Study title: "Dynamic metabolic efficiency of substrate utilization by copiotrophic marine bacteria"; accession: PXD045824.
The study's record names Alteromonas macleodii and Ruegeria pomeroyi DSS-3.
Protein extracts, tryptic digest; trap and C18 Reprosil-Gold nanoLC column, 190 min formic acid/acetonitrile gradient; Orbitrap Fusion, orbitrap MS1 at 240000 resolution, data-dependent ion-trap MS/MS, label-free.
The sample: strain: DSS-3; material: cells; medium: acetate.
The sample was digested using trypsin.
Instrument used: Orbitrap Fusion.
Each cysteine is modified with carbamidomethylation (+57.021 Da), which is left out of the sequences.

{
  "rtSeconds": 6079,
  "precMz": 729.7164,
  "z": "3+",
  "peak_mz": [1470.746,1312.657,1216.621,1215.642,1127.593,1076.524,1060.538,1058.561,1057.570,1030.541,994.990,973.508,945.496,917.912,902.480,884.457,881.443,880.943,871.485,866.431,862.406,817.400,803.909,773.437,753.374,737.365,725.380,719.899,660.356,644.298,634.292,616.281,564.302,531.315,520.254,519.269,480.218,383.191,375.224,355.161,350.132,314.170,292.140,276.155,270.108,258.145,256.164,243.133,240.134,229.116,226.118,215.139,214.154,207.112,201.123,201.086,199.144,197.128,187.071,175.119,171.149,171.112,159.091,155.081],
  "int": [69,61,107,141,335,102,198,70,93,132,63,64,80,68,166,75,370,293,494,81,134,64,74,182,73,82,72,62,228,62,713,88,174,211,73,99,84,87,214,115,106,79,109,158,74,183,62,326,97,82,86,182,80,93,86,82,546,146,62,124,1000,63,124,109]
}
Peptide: VVLDPGHGGIDPGAEIEGVVEK
Confidence: firm
Formula: C96H155N25O33
Mass error: +2.5 ppm
Explained intensity: 61%
Bonds covered: 12 of 21
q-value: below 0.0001
Protein: N-acetylmuramoyl-L-alanine amidase (SPO2588, Q5LQA5)
Protein positions: 176-197
Protein's organism: Ruegeria pomeroyi
Explained peaks: [(155.081, "internal PG"), (171.112, "internal GI"), (171.149, "a2"), (187.071, "internal EG"), (199.144, "b2"), (201.086, "internal AE"), (215.139, "internal EI-CO"), (226.118, "internal PGA"), (243.133, "internal EI"), (256.164, "internal GVV"), (258.145, "y2-H2O"), (270.108, "internal DPG"), (276.155, "y2"), (292.140, "internal PGH"), (314.170, "internal AEI"), (355.161, "internal PGAE"), (375.224, "y3"), (383.191, "internal LDPG"), (519.269, "internal PGHGGI"), (531.315, "y5"), (564.302, "y11++"), (660.356, "y6"), (773.437, "y7"), (803.909, "y16++"), (880.943, "y18++"), (881.443, "y18++ 13C"), (902.480, "y8"), (973.508, "y9"), (994.990, "y20++"), (1030.541, "y10"), (1060.538, "b11"), (1127.593, "y11")]